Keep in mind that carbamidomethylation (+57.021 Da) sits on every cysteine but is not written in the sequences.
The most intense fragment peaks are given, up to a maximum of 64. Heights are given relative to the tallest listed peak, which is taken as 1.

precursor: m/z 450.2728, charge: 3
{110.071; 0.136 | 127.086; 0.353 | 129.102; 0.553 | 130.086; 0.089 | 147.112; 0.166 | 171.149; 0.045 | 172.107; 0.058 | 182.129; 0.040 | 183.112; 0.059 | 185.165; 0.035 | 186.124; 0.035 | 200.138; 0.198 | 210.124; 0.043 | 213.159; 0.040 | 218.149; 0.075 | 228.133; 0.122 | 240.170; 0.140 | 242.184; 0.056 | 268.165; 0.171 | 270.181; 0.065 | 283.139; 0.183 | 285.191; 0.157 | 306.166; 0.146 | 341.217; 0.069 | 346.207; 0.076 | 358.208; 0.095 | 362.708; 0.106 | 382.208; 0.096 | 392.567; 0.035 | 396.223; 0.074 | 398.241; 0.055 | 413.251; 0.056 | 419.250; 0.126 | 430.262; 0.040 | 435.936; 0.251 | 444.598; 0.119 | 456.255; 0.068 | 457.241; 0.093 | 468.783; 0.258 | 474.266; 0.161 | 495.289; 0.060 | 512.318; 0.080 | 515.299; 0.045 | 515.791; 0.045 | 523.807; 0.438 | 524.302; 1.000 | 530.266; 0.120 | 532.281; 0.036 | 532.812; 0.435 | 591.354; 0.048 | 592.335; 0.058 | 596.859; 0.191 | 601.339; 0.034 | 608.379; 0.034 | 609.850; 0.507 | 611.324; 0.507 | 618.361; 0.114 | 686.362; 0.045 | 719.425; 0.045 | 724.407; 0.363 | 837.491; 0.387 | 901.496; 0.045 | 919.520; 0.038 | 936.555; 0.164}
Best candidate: LK[Carbamyl]QVLLHQQAK (confidence 90%)
PTMs: carbamylation on K2
Formula: C60H105N19O16
Monoisotopic mass: 1347.7987 Da
Precursor error: -1.6 ppm
Cleavages seen: 10 of 10
Observed mass: 1347.797 Da
Marked peaks: y9-NH3++ (524.302), y1-H2O (129.102), y5 (611.324), y10-NH3++ (609.850), y9++ (532.812), y7 (837.491), y6 (724.407), y8++ (468.783), y2-H2O (200.138), b2-NH3 (268.165), y1 (147.112), y8 (936.555), y4 (474.266), b2 (285.191), y5++ (306.166), immonium H (110.071), y7++ (419.250), internal QV (228.133), p-NH3+++ (444.598), y10++ (618.361), y6++ (362.708), y4-NH3 (457.241), y1-NH3 (130.086), b4 (512.318), y3 (346.207), y2 (218.149), b3-NH3 (396.223), internal QVL (341.217), y4-H2O (456.255), b4-NH3 (495.289), b3 (413.251), internal VL (213.159), internal VL-CO (185.165), b5-NH3 (608.379)

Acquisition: The biological material was derived from Homo sapiens. Experimental condition: material: colon biopsy tissue; clinical group: severe ulcerative colitis; treatment: none (no infliximab history). The digestion used trypsin. The instrument was Orbitrap Exploris 480, and the fragmentation method was HCD.